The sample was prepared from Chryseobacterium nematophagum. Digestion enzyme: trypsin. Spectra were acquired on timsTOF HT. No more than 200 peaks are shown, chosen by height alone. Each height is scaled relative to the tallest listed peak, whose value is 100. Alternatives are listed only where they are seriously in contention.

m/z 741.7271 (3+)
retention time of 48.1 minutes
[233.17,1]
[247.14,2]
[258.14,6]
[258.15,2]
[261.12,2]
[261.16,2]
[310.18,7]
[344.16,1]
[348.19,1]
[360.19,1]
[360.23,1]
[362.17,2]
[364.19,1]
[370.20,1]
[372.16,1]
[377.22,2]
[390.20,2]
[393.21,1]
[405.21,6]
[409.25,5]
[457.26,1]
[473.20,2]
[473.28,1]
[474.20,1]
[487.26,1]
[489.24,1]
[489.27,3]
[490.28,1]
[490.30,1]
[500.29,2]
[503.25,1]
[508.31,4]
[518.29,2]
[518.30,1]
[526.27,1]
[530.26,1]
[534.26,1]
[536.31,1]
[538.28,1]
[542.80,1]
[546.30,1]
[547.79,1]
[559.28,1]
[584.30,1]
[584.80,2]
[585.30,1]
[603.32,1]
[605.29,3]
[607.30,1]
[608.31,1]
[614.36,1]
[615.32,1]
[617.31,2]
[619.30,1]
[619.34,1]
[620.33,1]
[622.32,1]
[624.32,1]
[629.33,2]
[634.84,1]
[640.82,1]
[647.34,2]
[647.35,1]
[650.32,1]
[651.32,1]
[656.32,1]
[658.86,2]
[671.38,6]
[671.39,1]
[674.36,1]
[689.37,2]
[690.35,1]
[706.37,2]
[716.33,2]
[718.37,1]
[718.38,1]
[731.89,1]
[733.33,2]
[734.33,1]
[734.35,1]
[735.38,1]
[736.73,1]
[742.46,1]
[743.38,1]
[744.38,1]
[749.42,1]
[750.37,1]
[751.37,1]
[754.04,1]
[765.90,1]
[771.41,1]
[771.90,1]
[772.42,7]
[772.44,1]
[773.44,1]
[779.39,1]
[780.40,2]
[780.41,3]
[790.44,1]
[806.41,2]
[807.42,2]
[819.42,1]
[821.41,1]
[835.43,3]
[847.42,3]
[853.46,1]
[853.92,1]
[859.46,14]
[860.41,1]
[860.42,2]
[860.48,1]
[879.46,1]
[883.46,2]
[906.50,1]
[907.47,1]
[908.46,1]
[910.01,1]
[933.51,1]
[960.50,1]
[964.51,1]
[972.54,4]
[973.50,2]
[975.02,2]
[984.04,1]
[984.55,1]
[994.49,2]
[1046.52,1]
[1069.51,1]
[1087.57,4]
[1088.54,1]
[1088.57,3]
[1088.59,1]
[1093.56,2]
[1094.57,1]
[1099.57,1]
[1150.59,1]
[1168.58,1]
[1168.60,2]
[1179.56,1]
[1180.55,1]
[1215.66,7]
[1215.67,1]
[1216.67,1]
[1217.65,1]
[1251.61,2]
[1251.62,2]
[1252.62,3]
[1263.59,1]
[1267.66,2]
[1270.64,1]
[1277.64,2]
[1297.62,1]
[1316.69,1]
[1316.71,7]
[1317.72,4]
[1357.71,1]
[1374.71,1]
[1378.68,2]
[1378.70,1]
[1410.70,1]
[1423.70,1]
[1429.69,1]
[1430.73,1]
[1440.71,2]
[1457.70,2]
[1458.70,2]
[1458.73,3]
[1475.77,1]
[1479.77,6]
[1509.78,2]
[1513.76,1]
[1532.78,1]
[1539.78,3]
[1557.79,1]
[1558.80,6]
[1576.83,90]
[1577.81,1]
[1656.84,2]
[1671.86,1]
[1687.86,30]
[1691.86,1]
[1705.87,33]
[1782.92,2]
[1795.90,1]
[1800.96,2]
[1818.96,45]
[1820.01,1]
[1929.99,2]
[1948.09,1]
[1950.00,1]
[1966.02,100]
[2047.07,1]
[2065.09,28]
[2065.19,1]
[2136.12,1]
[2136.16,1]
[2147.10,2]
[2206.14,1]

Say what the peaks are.
247.14 internal VF; 258.14 b3; 310.18 y2; 360.23 internal VFI; 362.17 internal PYT; 364.19 internal TYV; 377.22 a4; 390.20 internal FIE; 393.21 internal YTK; 405.21 b4; 409.25 y3; 487.26 internal FIEP; 489.27 internal VFIE; 490.30 y4-H2O; 500.29 b5-H2O; 503.25 internal IEPY; 508.31 y4; 518.29 b5; 605.29 internal PYTKD; 617.31 b11-H2O^2+; 619.34 a6; 629.33 b6-H2O; 647.34 b6; 658.86 y11^2+; 671.38 y5; 718.38 internal PYTKDL; 772.42 y6; 780.40 y13-NH3^2+; 859.46 y7; 972.54 y8; 975.02 y16-NH3^2+; 1087.57 y9; 1088.57 y9 isotope; 1215.66 y10; 1216.67 y10 isotope; 1251.62 b11; 1316.71 y11; 1317.72 y11 isotope; 1479.77 y12; 1558.80 y13-H2O; 1576.83 y13; 1687.86 y14-H2O; 1705.87 y14; 1800.96 y15-H2O; 1818.96 y15; 1966.02 y16; 2047.07 y17-H2O; 2065.09 y17; 2136.12 y18

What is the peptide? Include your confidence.
SAVFIEPYTKDLSTYVVYK - secure, 99%

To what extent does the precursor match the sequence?
Referenced to the computed m/z of 741.7243, the error is +3.8 ppm.

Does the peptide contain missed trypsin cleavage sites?
The sequence shows 1: after K10.

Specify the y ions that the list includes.
y2, y3, y4, y5, y6, y7, y8, y9, y10, y11, y12, y13, y14, y15, y16, y17 and y18.